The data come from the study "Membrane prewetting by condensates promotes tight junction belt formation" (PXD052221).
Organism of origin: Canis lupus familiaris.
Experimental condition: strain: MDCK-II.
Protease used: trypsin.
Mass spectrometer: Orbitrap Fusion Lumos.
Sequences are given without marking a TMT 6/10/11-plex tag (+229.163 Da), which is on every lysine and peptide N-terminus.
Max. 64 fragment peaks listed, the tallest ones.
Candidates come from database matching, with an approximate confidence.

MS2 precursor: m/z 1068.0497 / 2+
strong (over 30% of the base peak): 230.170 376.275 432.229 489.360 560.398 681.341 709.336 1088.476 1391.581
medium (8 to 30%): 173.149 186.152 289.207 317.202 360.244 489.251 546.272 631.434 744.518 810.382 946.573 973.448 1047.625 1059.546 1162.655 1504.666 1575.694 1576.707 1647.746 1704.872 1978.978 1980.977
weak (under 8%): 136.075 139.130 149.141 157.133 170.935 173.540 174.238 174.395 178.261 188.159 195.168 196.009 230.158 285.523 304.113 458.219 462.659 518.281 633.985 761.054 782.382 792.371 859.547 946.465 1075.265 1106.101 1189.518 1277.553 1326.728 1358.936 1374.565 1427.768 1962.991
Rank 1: SDGGYTYDTSDLAALK
Match probability: 99%
Molecular formula: C88[13C]8H149N19[15N]2O33; Theoretical neutral mass: 2134.0836 Da; Precursor error: +0.6 ppm; Cleavages seen: 15 of 15; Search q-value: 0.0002; Taxon: Canis lupus; Observed mass: 2134.085 Da
Peak annotations: 230.170 = intact tag, 376.275 = y1, 432.229 = b2, 1088.476 = b8, 1391.581 = b11, 560.398 = y3, 489.360 = y2, 681.341 = a5, 709.336 = b5, 744.518 = y5, 546.272 = b4, 631.434 = y4, 810.382 = b6, 317.202 = b1, 1047.625 = y8, 1504.666 = b12, 489.251 = b3, 973.448 = b7, 1162.655 = y9, 1575.694 = b13, 946.573 = y7, 289.207 = a1, 792.371 = b6-H2O, 1189.518 = b9, 859.547 = y6, 518.281 = a4, 136.075 = imm Y, 304.113 = int. DTS